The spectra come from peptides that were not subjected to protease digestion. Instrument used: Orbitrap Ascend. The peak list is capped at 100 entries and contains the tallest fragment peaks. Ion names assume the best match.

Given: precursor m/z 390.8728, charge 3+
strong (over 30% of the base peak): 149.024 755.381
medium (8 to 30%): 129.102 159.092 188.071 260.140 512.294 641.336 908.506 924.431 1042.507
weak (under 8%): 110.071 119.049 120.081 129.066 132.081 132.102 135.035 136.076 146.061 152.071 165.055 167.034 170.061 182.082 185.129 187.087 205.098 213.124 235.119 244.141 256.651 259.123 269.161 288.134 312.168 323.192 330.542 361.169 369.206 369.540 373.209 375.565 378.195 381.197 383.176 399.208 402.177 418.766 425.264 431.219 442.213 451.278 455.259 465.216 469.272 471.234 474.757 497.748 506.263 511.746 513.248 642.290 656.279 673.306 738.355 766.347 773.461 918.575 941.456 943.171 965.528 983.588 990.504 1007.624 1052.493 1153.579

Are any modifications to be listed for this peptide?
No, none to report.

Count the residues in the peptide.
The peptide has 9 residues.

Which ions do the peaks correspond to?
ion	m/z
y1 +L	132.102
y2 +H	269.161
y3 +R	425.264
y4 +S	512.294
y4²⁺	256.651
y5 +E	641.336
y6 +N	755.381
y6²⁺	378.195
y7 +W	941.456
y7²⁺	471.234
y8 +T	1042.507
y5-H2O²⁺	312.168
y6-NH3	738.355
y7-NH3	924.431
b2-NH3	213.124
b3-NH3	399.208
b4-NH3	513.248
b5-NH3	642.290
b8-NH3²⁺	511.746
int(SRH)	381.197
int(TWN)	402.177
H immonium	110.071
W immonium	159.092

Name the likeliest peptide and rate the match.
1) KTWNESRHL	0.99

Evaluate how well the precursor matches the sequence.
Calculated m/z 390.8720 implies an error of +2.1 ppm.

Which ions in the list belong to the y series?
y1, y2, y3, y4, y5, y6, y7 and y8.

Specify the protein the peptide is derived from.
Natural killer cells antigen CD94 (KLRD1, Q13241), residues 80 to 88.